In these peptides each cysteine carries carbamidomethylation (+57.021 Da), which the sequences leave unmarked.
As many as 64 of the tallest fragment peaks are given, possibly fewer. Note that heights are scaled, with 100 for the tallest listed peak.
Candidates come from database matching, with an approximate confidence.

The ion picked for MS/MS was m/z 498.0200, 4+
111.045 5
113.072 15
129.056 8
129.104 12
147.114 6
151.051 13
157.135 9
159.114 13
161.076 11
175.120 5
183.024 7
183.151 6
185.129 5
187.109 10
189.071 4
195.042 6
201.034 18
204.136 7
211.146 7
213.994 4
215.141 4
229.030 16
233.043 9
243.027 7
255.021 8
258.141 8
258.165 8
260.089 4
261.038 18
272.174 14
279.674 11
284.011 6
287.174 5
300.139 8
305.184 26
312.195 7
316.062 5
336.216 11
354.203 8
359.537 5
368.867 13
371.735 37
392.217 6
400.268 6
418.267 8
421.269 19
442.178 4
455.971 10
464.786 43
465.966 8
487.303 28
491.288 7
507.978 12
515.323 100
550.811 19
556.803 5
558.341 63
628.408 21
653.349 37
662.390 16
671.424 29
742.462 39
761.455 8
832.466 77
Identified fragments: y1 = 175.120, y2 = 272.174, y3 = 400.268, y4 = 487.303, y5 = 558.341, y5^2 = 279.674, y6 = 671.424, y6^2 = 336.216, y7 = 742.462, y7^2 = 371.735, y8^2 = 421.269, y9^2 = 464.786, y11^2 = 550.811, int. DGS = 260.089, int. ASK = 287.174
Shortlist: {"GSPIKYN(+0.98)KDGSVAIASKPR": "60%", "GSPIKYNKDGSVAIASKPR as its M+1 isotope": "25%"}
Deamidation and a 13C precursor both add about 1 Da.
Protein: Succinyl-CoA:3-ketoacid coenzyme A transferase 1, mitochondrial (OXCT1, P55809) | Position in protein: 169-187 | Organism: Homo sapiens | Measured neutral mass: 1988.051 Da

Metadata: The specimen is from Homo sapiens. Which fragmentation method? HCD.